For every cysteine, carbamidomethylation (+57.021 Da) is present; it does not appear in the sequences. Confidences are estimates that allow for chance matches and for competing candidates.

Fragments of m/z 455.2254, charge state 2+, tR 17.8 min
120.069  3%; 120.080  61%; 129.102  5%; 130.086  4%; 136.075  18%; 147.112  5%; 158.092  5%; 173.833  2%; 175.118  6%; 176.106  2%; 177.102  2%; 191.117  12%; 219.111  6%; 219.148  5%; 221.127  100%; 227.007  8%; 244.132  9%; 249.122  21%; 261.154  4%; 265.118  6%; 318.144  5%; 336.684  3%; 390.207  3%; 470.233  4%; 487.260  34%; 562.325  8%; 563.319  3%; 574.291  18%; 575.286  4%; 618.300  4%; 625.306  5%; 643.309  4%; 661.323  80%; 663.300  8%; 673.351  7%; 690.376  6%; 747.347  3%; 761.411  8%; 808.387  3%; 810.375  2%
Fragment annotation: y1 +R = 175.118 | y4 +ASG = 390.207 | y5 +P = 487.260 | y5 2+ = 244.132 | y6 +S = 574.291 | y7 +S = 661.323 | y8 +F = 808.387 | b2 +TF = 249.122 | y1-NH3 = 158.092 | y5-NH3 = 470.233 | y7-H2O = 643.309 | b3-H2O = 318.144 | a2 = 221.127 | imm(F) = 120.080
Proposed peptides:
  TFSSPASGR, 99%
Monoisotopic mass: 908.4352 Da
Mass error: +1.2 ppm
Share of listed intensity explained: 71%
Protein: Transcription initiation factor TFIID subunit 2 (TAF2, Q6P1X5)
Position in protein: 1182-1190
Observed mass: 908.436 Da
Termini: one end was not made by the enzyme
Order not fixed by the main ion series: A6-G8

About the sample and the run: The sample was prepared from Homo sapiens. Sample conditions: treatment: bait: KAT6A-TIF2 fusion. Enzymatic digestion was performed using trypsin. The spectra come from Orbitrap Exploris 480, and fragmentation was by HCD.